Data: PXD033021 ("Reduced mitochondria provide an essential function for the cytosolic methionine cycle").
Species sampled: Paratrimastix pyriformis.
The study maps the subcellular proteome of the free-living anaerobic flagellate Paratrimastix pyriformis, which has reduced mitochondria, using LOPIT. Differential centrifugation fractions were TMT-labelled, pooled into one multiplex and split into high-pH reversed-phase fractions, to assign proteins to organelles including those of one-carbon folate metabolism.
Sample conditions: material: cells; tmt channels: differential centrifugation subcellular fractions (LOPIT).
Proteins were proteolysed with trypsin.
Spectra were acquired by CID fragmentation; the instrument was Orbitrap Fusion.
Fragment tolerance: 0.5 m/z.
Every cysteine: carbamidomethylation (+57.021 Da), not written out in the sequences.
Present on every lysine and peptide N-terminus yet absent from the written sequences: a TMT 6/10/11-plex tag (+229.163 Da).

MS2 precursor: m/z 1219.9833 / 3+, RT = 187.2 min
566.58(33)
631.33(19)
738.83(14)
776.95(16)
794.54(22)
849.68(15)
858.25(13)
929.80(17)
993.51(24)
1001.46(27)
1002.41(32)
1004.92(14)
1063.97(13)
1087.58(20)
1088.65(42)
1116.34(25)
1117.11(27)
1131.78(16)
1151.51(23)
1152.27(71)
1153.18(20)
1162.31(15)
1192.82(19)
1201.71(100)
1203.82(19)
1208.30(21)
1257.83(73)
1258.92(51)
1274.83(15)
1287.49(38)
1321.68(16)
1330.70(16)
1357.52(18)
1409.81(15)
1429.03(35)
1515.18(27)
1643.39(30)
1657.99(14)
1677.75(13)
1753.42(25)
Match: SENVKDEITIEGNDIDAVGLSAAQVQQISR [strong, 90%]
Modified residues: only the fixed ones
Chemical formula: C149[13C]8H263N41[15N]2O56
Calculated mass: 3656.9263 Da
Matched intensity: 34%
Bonds covered: 10 of 29
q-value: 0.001
Source protein: 60S ribosomal protein L9 (PAPYR_7380, A0ABQ8UD58)
Protein positions: 134-163
Species: Paratrimastix pyriformis
Neutral mass: 3656.928 Da
Fragment matches: 1257.83 -> y12 | 1258.92 -> y12 13C | 566.58 -> b6^2 | 1002.41 -> b14^2 | 1116.34 -> b16^2 | 1151.51 -> b17^2 | 794.54 -> b10^2 | 1087.58 -> y10 | 631.33 -> y5 | 1131.78 -> b6 | 1321.68 -> y25^2 | 1409.81 -> y14-18 | 858.25 -> y7